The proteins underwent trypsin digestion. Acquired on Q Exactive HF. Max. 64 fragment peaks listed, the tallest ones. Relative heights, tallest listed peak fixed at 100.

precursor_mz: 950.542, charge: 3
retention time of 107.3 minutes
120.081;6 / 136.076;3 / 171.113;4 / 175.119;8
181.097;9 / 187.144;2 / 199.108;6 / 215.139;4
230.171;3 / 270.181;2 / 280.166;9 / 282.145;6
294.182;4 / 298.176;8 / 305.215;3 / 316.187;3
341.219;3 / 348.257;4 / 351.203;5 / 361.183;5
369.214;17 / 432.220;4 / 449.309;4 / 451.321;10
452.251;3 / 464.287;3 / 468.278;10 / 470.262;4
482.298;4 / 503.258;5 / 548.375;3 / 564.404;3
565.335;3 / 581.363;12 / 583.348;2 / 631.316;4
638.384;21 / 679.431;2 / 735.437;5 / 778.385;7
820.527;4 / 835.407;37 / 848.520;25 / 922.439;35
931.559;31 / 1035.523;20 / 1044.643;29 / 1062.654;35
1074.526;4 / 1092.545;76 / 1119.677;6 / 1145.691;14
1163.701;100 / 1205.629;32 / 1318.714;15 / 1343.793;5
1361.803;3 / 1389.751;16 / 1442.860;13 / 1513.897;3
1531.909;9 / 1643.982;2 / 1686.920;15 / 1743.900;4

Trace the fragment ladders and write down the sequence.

The neutral mass calculated from the precursor m/z 950.542 and charge 3+ is 2848.604 Da.

y-ion ladder, read starting at the C-terminus, from H2O plus a proton (19.018):
y1 175.119: +156.101 = R
y(n) 361.183: +186.064 = maybe W, or A + D, or E + G; order not shown
y(n) 432.220: +71.037 = A
y(n) 503.258: +71.038 = A
y(n) 631.316: +128.058 = Q
y(n) 778.385: +147.069 = F
y(n) 835.407: +57.022 = G
y(n) 922.439: +87.032 = S
y(n) 1035.523: +113.084 = L/I
y(n) 1092.545: +57.022 = G
y(n) 1205.629: +113.084 = L/I
y(n) 1318.714: +113.085 = L/I
y(n) 1389.751: +71.037 = A
y(n) 1686.920: +297.169 = an open gap
Step from the last y ion to MH+: 1162.69 = an open gap

b series (read from the N-terminus; start 1.007, a proton):
b1 468.278: +467.271 = Y with the terminal +304.21
b2 581.363: +113.085 = L/I
b3 638.384: +57.021 = G
b4 735.437: +97.053 = P
b5 848.520: +113.083 = L/I
b7 1062.654: +214.134 = maybe L/I + T; order not shown
b8 1163.701: +101.047 = T
b10 1361.803: +198.102 = maybe P + T; order not shown
b12 1531.909: +170.106 = maybe A + V, or G + L/I; order not shown

Given the precursor mass, the b ion at 1361.803 and the y ion at 1389.751 break bonds that are 99.06 apart: V

The steps fix [TMTpro]-YLGPL<gap 214.134>T<gap 198.102>VALLGLSGFQAA<gap 186.064>R, where a mass stands for residues that they leave open. Read L as L or I.

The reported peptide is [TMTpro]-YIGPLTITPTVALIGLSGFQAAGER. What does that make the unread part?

The gap of 214.134 is TI, calculated 214.132.
The gap of 198.102 is PT, calculated 198.100.
The gap of 186.064 is GE, calculated 186.064.
The whole peptide comes to 2848.602 Da, against 2848.604 measured.

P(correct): 99%
Matched peaks: 120.081 is immonium F; 136.076 is immonium Y; 171.113 is internal IG; 175.119 is y1; 181.097 is y3^2; 187.144 is internal LT-CO; 199.108 is internal TP; 215.139 is internal LT; 280.166 is internal PTV-H2O; 298.176 is internal PTV; 305.215 is tag ion; 316.187 is internal TIT; 361.183 is y3; 369.214 is internal GPLT; 432.220 is y4; 468.278 is b1; 482.298 is internal PTVAL; 503.258 is y5; 581.363 is b2; 631.316 is y6; 638.384 is b3; 735.437 is b4; 778.385 is y7; 820.527 is a5; 835.407 is y8; 848.520 is b5; 922.439 is y9; 931.559 is b6-H2O; 1035.523 is y10; 1044.643 is b7-H2O; 1062.654 is b7; 1074.526 is y11-H2O; 1092.545 is y11; 1145.691 is b8-H2O; 1163.701 is b8; 1205.629 is y12; 1318.714 is y13; 1343.793 is b10-H2O; 1361.803 is b10; 1389.751 is y14; 1442.860 is b11-H2O; 1513.897 is b12-H2O; 1531.909 is b12; 1686.920 is y17